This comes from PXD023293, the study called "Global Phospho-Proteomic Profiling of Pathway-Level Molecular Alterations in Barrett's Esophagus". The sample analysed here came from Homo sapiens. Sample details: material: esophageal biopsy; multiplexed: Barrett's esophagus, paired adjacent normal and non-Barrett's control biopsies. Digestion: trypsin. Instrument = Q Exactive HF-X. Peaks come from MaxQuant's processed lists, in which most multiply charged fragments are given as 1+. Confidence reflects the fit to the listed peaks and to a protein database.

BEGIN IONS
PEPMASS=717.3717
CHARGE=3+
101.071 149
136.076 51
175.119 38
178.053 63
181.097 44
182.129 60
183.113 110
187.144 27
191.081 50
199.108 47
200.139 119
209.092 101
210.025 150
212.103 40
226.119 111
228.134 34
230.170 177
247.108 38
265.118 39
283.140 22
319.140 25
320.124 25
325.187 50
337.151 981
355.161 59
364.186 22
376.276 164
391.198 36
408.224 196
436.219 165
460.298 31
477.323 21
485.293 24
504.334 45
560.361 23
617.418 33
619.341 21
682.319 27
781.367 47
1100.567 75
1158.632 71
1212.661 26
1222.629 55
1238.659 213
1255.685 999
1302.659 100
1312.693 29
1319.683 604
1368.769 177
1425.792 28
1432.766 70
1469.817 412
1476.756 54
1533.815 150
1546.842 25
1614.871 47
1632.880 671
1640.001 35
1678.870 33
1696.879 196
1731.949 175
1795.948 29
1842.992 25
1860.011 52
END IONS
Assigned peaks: {"y(1)": 376.28, "y(2)": 477.32, "y(8)": 1222.63, "y(9)": 1319.68, "y(10)": 1432.77, "y(11)": 1533.82, "y(12)": 1696.88, "y(13)": 1795.95, "b(3)": 355.16, "y(2)-17": 460.30, "y(3)-64": 560.36, "y(8)-64": 1158.63, "y(9)-64": 1255.69, "y(9)-17": 1302.66, "y(10)-64": 1368.77, "y(11)-64": 1469.82, "y(12)-64": 1632.88, "y(12)-18": 1678.87, "y(13)-64": 1731.95, "y(14)-64": 1860.01, "b(2)-18": 209.09, "b(3)-18": 337.15, "b(4)-18": 436.22, "a(2)": 199.11, "internal PQV": 325.19, "internal VYT": 364.19, "internal QVY": 391.20, "Imm-Q": 101.07, "Imm-Y": 136.08, "whole tag": 230.17}
Peptide: EPQVYTLPPSREEM(+15.99)TK(+229.16)
Posterior probability: 0.90
Other contenders: EPQVYTLPP(+15.99)SREEMTK(+229.16) [0.10]
The doubt is over which residue is modified.
PTMs: oxidation on M14 and a TMT 6/10/11-plex tag on K16
Calculated mass: 2149.0928 Da
Precursor error: +0.2 ppm
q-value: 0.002